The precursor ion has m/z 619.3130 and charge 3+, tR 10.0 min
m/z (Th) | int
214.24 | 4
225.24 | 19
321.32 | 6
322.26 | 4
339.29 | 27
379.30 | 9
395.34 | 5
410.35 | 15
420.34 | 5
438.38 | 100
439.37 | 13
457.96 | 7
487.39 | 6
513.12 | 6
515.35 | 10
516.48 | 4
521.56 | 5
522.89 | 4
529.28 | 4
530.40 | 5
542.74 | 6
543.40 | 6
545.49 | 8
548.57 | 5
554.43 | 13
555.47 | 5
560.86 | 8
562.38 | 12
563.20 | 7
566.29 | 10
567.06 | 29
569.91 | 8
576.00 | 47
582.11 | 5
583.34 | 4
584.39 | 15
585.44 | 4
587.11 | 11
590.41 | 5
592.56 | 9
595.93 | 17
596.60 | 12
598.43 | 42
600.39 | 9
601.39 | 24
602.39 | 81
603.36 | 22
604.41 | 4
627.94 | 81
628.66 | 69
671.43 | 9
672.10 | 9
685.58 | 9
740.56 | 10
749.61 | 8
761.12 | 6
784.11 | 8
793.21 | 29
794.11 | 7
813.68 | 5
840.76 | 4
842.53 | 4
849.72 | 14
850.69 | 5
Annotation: 515.35 -> y4 | 627.94 -> y10++ | 685.58 -> y11++ | 749.61 -> y12++ | 793.21 -> y13++ | 849.72 -> y14++ | 487.39 -> b5 | 602.39 -> b6 | 576.00 -> b15+++ | 584.39 -> b6-H2O or y15-H2O+++ | 671.43 -> b12++ or a7 | 516.48 -> y4 13C | 603.36 -> b6 13C
Top hit: SALSKDPNEKRDHM[+15.9949]VL, probability 0.99
Chemical formula: C77H130N24O27S
Mass error: -4.6 ppm
Backbone bonds with an ion: 7 of 15
Observed mass: 1854.917 Da
Specificity: one end was not made by the enzyme

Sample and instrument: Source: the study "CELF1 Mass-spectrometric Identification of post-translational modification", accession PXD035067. Organism of origin: Homo sapiens. The study asks how phosphorylation controls the stability of the RNA-binding protein CELF1 during epithelial-to-mesenchymal transition of breast epithelial cells. GFP-tagged CELF1 was expressed in MCF-10A cells treated with TGF-beta and the proteasome inhibitor MG-132, pulled down with GFP-trap, gel-purified and digested separately with trypsin or chymotrypsin to map post-translational modification sites. Sample details: strain: MCF-10A; material: cells, GFP-CELF1 immunoprecipitate gel band; genotype: overexpression of GFP-tagged wild-type CELF1; extract: chymotrypsin digest. The protease here was chymotrypsin. For these measurements the instrument was Orbitrap Fusion Lumos and fragmentation was done by CID. The fragment scans are low resolution (about ±0.5 m/z).